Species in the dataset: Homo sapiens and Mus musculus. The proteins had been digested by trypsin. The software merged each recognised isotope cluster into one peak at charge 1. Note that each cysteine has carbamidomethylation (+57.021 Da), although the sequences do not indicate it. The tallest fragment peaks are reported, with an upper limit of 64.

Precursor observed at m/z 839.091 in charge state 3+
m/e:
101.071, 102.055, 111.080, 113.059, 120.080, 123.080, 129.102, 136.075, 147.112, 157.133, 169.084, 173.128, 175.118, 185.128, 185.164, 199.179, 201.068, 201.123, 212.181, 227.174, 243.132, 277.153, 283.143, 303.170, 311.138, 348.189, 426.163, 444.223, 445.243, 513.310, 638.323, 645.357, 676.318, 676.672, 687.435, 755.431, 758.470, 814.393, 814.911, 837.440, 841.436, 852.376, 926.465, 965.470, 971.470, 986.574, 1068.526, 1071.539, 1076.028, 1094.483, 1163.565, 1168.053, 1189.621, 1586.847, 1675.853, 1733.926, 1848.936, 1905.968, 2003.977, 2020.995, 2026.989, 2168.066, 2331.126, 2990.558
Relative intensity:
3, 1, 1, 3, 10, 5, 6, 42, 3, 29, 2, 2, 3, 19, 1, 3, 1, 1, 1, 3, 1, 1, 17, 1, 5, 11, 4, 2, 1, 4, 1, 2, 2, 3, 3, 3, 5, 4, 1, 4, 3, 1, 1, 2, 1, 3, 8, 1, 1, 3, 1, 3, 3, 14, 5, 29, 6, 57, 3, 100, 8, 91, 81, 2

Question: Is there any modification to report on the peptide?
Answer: No.

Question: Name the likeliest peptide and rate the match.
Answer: AIYFDGDFGQIVRYDEIPAGLR, 0.99

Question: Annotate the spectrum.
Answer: 101.071 [imm(Q)] | 102.055 [imm(E)] | 120.080 [imm(F)] | 136.075 [imm(Y)] | 157.133 [a2] | 175.118 [y1] | 185.128 [b2] | 243.132 [int(EI)] | 277.153 [int(IY)] | 283.143 [int(YF-CO)] | 311.138 [int(YF)] | 348.189 [b3] | 426.163 [int(YFD)] | 513.310 [y5] | 755.431 [y7] | 814.393 [b14-H2O^2] | 1076.028 [y19-NH3^2] | 1189.621 [y10] | 1586.847 [y14] | 1733.926 [y15] | 1848.936 [y16] | 1905.968 [y17] | 2003.977 [y18-NH3] | 2020.995 [y18] | 2168.066 [y19] | 2331.126 [y20]

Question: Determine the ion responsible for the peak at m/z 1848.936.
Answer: The peak at m/z 1848.936 is assigned to y16, which represents the last 16 residues (DFGQIVRYDEIPAGLR), charge 1+.

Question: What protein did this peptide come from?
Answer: Elongation factor G, mitochondrial (Gfm1, Q8K0D5, Mus musculus), residues 223 to 244.

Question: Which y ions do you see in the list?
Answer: y1, y5, y7, y10, y14, y15, y16, y17, y18, y19 and y20.